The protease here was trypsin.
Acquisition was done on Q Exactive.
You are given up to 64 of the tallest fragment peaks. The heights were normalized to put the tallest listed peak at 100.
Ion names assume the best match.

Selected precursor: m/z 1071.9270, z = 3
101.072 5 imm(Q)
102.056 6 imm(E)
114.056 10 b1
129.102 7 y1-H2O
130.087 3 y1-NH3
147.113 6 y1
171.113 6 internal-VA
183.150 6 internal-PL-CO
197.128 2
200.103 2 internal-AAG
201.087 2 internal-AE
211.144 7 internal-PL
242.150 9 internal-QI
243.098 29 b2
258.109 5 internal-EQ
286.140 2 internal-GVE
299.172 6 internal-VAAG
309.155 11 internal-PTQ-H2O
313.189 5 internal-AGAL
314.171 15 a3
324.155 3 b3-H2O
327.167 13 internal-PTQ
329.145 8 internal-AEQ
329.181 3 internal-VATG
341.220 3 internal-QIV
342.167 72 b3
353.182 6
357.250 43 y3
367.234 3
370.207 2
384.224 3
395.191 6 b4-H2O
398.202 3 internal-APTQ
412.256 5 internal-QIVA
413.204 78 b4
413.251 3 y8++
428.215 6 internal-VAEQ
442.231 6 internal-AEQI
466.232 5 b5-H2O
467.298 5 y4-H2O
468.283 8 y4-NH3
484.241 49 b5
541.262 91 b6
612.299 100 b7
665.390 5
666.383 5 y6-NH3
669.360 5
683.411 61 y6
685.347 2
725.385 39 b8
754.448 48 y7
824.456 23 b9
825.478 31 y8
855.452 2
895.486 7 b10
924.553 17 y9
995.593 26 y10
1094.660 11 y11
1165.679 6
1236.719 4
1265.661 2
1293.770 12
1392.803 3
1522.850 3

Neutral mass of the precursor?
Result 3212.759 Da; calc: (m/z − 1.00728) × 3.

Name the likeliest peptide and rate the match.
1) [Acetyl]-AEVAAGALVAEQIVATGVEVGAAVAVAAPTQPLK: 99%

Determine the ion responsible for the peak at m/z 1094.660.
m/z 1094.660 = y11; the last 11 residues (VAVAAPTQPLK), charge 1+.

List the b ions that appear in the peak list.
b1, b2, b3, b4, b5, b6, b7, b8, b9 and b10.